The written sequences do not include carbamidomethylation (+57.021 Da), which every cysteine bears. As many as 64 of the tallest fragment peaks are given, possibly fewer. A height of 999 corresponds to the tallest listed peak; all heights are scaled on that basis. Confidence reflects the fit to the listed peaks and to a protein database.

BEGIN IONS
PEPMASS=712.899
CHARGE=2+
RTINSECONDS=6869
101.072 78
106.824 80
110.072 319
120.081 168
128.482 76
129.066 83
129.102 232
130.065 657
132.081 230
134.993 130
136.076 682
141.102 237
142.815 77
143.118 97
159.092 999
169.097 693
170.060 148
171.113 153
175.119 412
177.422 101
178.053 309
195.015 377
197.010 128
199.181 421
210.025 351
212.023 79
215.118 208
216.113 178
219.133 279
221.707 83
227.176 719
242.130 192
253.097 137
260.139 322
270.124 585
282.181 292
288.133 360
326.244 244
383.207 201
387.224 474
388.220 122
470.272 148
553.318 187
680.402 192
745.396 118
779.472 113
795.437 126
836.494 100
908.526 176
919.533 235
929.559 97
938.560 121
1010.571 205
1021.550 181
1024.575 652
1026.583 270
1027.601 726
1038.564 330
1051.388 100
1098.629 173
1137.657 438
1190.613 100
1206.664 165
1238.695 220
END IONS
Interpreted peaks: y2 at 219.133, y4 at 387.224, y7 at 680.402, y8 at 836.494, y10 at 1024.575, y11 at 1137.657, y12 at 1238.695, b2 at 288.133, b6 at 745.396, b9 at 1038.564, b11 at 1206.664, y9-H2O at 919.533, b2-H2O at 270.124, b3-H2O at 383.207, b9-NH3 at 1021.550, a2 at 260.139, a9 at 1010.571, int. PAI at 282.181, Imm-W at 159.092
Best match: WTISTRPPVPAIS 0.99
Modifications: none
Molecular formula: C66H105N17O18
Monoisotopic mass: 1423.7823 Da
Explained intensity: 38%
Cleavages seen: 7 of 12
Taxon: Leishmania tarentolae
Neutral mass: 1423.783 Da
Termini: one end was not made by the enzyme
Order not fixed by the main ion series: S4-T5, P7-V9, P10-A11, I12-S13

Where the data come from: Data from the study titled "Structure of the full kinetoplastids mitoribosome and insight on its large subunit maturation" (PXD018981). Species listed for the study: Leishmania tarentolae and Trypanosoma cruzi cruzi. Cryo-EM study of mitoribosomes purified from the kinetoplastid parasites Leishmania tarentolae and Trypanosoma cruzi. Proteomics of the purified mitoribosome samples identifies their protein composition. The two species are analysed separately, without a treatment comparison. Proteins were digested with trypsin. The peptide ions were fragmented by HCD; the mass spectrometer was Q Exactive.